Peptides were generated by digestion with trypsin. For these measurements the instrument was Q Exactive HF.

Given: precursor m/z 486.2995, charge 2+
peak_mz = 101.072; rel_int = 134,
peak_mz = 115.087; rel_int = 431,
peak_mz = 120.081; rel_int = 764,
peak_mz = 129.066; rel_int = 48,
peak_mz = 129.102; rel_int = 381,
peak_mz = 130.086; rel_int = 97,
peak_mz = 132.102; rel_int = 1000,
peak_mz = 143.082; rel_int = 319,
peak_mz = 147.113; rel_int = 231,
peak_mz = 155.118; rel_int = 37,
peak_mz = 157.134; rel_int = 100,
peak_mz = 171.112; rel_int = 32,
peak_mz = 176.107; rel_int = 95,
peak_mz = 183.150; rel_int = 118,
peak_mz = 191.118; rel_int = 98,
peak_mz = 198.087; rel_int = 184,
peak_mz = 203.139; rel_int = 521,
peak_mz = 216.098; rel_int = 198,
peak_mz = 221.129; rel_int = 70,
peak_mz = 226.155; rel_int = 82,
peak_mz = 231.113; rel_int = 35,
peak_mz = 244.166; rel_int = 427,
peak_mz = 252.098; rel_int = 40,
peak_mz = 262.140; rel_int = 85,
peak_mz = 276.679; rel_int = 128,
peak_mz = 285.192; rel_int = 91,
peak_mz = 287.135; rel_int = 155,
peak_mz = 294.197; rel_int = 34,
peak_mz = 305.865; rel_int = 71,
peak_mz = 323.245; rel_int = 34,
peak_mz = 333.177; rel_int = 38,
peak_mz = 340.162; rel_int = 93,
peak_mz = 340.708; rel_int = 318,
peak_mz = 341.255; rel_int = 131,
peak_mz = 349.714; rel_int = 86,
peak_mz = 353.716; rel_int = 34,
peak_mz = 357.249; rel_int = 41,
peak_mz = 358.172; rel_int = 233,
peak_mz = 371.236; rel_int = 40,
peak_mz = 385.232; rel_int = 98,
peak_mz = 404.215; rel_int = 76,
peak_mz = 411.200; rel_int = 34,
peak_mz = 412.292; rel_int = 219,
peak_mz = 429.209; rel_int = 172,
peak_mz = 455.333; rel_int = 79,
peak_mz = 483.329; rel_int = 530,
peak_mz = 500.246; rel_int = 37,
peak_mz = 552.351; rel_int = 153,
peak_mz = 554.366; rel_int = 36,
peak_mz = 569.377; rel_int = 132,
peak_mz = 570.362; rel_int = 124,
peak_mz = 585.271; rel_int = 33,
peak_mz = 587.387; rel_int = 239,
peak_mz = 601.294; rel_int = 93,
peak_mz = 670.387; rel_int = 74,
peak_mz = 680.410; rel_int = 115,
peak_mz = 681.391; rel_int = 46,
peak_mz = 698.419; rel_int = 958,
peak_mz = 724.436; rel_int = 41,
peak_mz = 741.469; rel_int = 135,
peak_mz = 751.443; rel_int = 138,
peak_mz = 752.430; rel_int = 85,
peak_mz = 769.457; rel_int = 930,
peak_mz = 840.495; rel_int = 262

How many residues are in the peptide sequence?
Its length is 10 residues.

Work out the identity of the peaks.
imm. Q 101.07
internal AA-28 115.09
y1 132.10
internal AA 143.08
internal VA 171.11
internal SQ-18 198.09
y2 203.14
internal SQ 216.10
b6-18(2+) 276.68
internal ASQ 287.14
b3-18 323.25
b7-18(2+) 340.71
b3 341.26
b7(2+) 349.71
internal AASQ 358.17
b8(2+) 385.23
b4 412.29
a5 455.33
b5 483.33
b6-18 552.35
b6 570.36
b7-18 680.41
b7-17 681.39
b7 698.42
b8-18 751.44
b8-17 752.43
b8 769.46
b9 840.50

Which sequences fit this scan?
KLVAASQAAL 0.99

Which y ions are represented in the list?
y1 and y2.

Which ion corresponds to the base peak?
Ion: y1. m/z: 132.102. Corresponds to the last residue (L), charge 1+.

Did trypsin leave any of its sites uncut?
1, located after K1.

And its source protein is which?
Albumin (ALB, P02768), residues 598 to 607.